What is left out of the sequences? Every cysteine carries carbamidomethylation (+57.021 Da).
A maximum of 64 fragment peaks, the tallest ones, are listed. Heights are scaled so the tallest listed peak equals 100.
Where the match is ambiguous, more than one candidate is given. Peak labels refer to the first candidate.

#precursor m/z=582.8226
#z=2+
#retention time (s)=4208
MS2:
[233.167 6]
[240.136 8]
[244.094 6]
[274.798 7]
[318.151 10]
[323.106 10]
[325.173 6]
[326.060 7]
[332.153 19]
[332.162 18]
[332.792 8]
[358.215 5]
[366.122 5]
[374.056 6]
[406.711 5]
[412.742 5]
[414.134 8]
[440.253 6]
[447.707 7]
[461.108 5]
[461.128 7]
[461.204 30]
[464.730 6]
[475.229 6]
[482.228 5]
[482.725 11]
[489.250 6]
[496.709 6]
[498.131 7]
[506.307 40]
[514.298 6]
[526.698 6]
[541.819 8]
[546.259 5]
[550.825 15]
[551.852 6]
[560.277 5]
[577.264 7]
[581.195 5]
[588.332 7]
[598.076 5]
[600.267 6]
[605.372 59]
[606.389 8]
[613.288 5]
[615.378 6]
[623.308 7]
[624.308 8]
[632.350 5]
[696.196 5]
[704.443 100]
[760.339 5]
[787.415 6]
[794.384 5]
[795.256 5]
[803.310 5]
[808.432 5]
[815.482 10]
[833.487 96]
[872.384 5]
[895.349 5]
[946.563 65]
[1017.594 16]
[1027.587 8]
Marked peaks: 506.307 = y4 | 605.372 = y5 +V | 704.443 = y6 +V | 833.487 = y7 +E | 946.563 = y8 +L | 1017.594 = y9 +A | 332.162 = b3 +M(ox)AL | 461.204 = b4 +E | 560.277 = b5 +V | 815.482 = y7-H2O | 550.825 = p-CH4SO 2+
Best hit: M(ox)ALEVVFLAR, probability 99%
Molecular formula: C53H89N13O14S
Cleavages seen: 6 of 9
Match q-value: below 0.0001
Organism: Bos taurus
Order not shown by the fragments: F7-R10

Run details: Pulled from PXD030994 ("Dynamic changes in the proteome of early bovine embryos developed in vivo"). Organism: Bos taurus. Sample conditions: strain: Holstein (donor dams); material: pooled embryos; setting: developed in vivo; time: 8-12 cell stage. For digestion, trypsin was used. The instrument used was timsTOF Pro.